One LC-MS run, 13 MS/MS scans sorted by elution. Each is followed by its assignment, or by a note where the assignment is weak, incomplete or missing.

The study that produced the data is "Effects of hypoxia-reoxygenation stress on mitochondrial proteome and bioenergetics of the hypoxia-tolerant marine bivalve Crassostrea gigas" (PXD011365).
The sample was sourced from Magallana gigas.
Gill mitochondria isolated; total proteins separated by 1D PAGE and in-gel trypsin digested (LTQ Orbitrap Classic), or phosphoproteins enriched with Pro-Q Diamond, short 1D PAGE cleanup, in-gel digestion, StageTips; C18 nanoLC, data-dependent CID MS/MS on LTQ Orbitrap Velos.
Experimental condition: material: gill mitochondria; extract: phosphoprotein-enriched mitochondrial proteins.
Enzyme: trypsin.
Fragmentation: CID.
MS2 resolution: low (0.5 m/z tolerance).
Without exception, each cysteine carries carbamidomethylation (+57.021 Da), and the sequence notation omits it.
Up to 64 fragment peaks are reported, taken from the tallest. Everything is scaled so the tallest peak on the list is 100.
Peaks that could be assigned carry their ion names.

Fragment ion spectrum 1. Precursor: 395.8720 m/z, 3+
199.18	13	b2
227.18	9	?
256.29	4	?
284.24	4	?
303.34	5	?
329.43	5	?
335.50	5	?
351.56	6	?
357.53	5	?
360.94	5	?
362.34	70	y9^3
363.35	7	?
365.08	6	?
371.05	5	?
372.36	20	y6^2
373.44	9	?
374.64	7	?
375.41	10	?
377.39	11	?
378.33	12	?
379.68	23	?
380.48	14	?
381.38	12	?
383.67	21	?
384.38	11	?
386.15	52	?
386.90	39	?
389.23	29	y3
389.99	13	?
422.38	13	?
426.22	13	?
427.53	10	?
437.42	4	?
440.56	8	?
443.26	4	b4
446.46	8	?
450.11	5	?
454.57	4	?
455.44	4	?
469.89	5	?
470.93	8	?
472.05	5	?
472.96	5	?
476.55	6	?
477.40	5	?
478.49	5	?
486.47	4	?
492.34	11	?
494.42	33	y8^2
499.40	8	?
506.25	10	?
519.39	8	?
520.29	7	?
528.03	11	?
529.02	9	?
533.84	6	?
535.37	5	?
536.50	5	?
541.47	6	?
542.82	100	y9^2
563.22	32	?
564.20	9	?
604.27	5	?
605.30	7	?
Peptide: TPDEPEKIEK
Match confidence: moderate, 65%

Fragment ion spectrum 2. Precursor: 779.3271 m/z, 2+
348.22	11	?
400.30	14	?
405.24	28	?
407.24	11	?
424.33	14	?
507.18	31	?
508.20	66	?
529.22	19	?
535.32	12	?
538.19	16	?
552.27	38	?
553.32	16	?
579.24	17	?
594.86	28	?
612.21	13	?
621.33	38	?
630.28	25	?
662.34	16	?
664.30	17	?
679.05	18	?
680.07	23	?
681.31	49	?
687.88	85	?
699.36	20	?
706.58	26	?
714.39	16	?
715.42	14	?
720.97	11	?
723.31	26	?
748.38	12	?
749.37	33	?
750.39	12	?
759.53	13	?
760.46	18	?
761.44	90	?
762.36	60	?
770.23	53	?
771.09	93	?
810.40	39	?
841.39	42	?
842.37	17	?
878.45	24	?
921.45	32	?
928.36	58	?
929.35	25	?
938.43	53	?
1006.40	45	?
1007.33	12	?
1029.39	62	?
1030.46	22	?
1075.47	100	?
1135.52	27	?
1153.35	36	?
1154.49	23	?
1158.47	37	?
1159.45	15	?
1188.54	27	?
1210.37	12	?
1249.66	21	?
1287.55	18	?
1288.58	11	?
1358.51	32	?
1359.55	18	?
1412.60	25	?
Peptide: unidentified

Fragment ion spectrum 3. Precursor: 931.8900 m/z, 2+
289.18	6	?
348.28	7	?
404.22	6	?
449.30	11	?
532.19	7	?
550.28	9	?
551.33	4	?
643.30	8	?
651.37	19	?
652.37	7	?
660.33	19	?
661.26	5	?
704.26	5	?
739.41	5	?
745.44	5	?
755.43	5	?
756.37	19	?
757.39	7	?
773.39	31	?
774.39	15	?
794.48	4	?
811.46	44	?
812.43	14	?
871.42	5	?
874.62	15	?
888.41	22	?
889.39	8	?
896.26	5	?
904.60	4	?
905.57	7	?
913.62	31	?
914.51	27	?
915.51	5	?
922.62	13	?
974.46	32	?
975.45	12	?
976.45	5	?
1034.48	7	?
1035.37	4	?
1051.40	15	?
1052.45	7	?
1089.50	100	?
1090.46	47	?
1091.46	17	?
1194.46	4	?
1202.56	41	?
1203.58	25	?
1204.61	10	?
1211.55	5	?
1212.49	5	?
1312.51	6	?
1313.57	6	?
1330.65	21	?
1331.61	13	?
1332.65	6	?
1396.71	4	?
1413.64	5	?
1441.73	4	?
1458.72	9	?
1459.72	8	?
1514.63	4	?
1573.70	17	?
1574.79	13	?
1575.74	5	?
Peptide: no confident match

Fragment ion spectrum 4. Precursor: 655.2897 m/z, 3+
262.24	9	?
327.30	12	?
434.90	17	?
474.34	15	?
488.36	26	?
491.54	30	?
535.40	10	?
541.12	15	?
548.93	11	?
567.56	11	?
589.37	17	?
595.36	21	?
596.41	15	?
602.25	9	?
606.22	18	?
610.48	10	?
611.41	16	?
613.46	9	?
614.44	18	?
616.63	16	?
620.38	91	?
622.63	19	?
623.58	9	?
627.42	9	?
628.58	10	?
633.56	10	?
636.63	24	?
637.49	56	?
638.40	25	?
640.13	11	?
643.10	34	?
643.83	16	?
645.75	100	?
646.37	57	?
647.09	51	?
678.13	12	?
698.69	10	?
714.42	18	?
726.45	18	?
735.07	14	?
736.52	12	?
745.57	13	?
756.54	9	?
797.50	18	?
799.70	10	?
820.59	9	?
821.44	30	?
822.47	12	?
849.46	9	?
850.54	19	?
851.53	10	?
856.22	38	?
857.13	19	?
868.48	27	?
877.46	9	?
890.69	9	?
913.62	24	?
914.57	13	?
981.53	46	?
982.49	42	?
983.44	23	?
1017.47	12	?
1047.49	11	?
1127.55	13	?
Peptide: unassigned

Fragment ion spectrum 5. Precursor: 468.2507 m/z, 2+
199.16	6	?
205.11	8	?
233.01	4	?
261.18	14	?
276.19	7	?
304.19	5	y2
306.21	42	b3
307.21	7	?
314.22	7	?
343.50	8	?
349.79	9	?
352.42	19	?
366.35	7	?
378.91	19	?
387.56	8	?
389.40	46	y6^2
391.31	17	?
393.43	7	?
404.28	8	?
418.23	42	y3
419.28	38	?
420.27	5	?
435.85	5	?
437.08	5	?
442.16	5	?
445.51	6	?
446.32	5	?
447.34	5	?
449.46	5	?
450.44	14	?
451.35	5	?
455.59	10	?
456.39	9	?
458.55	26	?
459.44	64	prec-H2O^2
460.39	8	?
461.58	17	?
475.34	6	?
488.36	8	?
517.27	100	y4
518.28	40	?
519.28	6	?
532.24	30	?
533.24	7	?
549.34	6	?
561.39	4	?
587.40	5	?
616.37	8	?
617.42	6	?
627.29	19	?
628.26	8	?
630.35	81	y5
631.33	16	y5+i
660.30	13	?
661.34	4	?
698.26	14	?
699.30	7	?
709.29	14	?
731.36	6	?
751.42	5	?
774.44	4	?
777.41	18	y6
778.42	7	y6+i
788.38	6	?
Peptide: TGFIVNER
Match confidence: strong, 90%
Mods: none

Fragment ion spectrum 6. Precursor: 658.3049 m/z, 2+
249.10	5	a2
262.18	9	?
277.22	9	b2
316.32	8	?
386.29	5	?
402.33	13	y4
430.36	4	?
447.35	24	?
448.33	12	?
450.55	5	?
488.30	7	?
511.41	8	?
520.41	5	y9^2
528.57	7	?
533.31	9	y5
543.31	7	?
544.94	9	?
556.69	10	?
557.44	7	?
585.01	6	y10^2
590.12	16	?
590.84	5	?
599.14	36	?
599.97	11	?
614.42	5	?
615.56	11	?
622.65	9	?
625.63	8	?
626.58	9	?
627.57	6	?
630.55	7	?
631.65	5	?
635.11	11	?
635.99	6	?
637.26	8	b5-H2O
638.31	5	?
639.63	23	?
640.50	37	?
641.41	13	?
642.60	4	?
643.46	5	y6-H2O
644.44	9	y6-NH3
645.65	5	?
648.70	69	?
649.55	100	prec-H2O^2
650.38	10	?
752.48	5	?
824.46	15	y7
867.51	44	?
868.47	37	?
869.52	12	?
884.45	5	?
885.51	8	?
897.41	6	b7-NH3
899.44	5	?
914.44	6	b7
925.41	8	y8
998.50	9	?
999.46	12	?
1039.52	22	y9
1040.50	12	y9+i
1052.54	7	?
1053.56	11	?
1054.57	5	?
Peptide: FENTYQMGPTK
Match confidence: moderate, 80%

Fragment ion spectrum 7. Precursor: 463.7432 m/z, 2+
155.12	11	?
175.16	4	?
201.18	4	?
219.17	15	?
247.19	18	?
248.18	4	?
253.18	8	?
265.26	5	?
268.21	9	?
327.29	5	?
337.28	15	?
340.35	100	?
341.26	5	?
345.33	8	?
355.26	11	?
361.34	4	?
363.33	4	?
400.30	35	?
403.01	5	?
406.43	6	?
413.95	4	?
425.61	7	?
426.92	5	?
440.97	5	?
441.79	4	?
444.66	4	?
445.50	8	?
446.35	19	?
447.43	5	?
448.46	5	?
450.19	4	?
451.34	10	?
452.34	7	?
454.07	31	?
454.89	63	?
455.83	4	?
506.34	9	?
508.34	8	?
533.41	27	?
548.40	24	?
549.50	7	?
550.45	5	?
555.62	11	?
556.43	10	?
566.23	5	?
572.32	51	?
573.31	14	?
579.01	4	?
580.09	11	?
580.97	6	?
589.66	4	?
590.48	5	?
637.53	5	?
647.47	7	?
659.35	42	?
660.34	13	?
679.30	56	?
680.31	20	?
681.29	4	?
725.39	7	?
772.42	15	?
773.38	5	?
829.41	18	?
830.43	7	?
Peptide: unknown

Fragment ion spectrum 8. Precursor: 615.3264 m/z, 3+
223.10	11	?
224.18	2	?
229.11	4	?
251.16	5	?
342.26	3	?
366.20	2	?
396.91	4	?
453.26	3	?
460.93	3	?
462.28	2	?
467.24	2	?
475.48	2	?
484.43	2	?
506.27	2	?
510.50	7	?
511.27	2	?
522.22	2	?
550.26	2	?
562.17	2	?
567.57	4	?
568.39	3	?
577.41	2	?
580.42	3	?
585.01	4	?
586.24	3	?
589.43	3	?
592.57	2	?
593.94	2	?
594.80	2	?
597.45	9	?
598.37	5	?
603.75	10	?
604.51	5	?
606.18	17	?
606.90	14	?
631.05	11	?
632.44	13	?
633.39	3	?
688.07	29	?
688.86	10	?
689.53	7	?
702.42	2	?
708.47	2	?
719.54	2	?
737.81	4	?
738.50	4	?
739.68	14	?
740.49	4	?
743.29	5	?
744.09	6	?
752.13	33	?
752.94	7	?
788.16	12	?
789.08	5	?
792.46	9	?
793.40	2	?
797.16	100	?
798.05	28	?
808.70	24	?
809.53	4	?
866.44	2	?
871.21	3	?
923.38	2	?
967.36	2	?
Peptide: none found

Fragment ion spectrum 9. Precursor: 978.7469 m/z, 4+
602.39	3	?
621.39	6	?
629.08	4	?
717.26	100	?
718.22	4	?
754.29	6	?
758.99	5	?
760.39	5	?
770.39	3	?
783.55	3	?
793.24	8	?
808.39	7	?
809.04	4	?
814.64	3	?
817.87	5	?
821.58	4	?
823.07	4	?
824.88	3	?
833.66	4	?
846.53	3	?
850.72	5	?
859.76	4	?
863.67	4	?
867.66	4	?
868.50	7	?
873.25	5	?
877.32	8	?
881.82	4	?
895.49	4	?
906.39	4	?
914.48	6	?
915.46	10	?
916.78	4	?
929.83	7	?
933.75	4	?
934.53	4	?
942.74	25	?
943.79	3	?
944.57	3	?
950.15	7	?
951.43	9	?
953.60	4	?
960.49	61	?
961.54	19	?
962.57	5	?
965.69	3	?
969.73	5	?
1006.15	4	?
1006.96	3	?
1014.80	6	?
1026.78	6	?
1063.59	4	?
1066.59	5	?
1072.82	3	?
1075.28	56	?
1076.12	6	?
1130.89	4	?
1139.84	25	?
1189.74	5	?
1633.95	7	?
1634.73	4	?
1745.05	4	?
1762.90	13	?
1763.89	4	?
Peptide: no confident match

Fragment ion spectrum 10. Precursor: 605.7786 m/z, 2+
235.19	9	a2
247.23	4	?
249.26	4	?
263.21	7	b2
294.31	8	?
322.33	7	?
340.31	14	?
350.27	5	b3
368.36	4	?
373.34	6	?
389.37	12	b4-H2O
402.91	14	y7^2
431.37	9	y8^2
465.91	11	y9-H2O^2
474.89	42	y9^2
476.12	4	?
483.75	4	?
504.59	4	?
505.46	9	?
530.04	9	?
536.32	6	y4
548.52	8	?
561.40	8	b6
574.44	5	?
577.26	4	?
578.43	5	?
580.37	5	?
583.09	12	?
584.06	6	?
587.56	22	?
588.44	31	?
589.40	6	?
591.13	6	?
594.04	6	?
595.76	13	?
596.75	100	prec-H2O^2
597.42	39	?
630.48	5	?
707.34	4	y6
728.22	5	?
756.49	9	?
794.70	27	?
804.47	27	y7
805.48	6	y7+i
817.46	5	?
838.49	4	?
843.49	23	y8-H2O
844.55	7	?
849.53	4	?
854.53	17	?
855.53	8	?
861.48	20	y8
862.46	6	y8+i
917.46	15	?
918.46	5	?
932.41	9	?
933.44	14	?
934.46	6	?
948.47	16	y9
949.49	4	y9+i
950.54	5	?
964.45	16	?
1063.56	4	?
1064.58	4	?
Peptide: DFSGPGNDVFR
Match confidence: strong, 95%
Mods: none

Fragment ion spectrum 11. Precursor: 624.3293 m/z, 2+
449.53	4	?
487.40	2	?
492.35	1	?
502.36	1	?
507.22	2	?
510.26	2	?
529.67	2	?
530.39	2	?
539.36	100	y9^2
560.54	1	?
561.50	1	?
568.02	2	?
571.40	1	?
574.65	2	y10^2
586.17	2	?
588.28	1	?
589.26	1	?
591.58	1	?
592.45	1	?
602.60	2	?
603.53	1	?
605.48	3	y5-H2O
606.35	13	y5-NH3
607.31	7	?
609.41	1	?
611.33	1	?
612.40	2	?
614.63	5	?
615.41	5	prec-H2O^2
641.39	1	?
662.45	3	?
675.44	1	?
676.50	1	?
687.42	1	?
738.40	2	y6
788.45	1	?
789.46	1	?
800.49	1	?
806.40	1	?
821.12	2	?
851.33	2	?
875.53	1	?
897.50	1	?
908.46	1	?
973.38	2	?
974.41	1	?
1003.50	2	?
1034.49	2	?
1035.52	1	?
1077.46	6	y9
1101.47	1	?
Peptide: VAPEIDSFELK
Match confidence: moderate, 75%

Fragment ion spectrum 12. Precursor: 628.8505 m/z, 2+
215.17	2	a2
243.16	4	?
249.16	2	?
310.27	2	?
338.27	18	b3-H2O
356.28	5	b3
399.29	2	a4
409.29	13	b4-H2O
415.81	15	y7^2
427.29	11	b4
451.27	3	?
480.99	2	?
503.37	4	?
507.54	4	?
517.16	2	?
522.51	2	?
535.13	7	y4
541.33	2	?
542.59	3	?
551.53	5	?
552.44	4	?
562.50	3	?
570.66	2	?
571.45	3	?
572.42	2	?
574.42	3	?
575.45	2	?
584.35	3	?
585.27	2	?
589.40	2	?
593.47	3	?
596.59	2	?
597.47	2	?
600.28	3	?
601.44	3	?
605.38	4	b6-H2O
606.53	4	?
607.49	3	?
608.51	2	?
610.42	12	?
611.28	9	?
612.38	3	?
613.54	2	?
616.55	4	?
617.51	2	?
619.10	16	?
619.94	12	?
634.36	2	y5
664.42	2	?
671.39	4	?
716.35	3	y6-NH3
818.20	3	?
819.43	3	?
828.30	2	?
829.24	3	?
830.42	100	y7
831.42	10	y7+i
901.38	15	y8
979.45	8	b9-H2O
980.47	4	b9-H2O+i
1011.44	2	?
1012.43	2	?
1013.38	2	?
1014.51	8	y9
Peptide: ELLAPVVDCIK
Match confidence: strong, 85%
Mods: only the fixed ones

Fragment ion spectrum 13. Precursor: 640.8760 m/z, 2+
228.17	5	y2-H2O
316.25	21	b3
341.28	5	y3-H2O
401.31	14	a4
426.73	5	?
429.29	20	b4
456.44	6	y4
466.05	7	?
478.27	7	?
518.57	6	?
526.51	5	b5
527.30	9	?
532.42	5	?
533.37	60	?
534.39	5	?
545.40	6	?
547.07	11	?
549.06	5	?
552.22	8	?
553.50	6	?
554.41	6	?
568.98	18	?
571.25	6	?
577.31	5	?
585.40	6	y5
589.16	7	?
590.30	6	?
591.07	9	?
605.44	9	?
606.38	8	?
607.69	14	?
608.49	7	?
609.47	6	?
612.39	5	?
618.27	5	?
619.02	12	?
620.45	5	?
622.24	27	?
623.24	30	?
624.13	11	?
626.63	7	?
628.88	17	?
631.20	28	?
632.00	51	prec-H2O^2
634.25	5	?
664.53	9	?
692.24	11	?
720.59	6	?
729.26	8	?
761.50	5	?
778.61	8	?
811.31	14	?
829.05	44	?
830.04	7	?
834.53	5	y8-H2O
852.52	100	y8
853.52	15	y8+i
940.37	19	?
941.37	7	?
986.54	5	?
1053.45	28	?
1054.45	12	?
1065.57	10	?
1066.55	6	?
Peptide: SLDIPAVEPIVK
Match confidence: weak, 40%